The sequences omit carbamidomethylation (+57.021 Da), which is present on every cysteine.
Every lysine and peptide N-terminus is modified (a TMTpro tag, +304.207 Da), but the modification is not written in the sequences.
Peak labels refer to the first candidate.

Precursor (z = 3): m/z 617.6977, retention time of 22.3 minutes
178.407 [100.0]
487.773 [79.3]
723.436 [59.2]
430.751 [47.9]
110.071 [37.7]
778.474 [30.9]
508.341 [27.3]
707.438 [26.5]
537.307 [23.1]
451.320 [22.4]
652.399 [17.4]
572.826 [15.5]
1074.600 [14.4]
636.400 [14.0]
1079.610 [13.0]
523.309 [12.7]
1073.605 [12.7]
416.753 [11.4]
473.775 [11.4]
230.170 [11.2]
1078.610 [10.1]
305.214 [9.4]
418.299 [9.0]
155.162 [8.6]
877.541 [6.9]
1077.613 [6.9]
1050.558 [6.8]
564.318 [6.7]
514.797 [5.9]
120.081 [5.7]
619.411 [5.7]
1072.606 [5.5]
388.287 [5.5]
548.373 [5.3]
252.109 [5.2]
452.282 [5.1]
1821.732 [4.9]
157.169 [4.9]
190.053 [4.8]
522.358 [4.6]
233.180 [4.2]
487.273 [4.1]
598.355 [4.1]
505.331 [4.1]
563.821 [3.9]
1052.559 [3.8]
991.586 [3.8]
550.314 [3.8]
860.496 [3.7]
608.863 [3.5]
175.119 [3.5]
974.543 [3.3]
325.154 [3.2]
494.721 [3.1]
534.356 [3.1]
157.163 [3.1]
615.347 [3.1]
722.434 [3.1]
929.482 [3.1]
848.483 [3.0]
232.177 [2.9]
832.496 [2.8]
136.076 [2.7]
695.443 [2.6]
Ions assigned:
mz,ion
451.320,y_1
508.341,y_2
636.400,y_3
707.438,y_4
778.474,y_5
877.541,y_6
991.586,y_7
418.299,b_1
505.331,b_2
652.399,b_3
723.436,b_4
860.496,b_5
430.751,b_5²⁺
974.543,b_6
487.773,b_6²⁺
1073.605,b_7
537.307,b_7²⁺
572.826,b_8²⁺
563.821,b_8-H2O²⁺
564.318,b_8-NH3²⁺
695.443,a_4
832.496,a_5
252.109,int(HN)
110.071,imm. H
120.081,imm. F
305.214,whole tag
1074.600,b_7+i
Peptide: ISFAHNVAAQGK
Reliability: 0.99
Mods: only the fixed ones
Molecular formula: C71[13C]14H137N19[15N]4O22
Matched intensity: 62%
Backbone bonds with an ion: 11 of 11
Species: Homo sapiens
Neutral mass: 1850.071 Da
Peptide ends: one end was not made by the enzyme
Residues the ladder does not order: none

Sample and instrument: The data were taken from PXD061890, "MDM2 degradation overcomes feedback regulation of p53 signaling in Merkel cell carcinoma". In terms of species, the sample is from Homo sapiens. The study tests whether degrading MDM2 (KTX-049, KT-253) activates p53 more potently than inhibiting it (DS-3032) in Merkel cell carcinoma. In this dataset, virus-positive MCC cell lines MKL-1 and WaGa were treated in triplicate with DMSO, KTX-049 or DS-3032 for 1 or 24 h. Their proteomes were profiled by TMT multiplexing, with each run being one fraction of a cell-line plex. The proteins underwent trypsin digestion. The peptide ions were fragmented by HCD; the mass spectrometer was Orbitrap Fusion Lumos.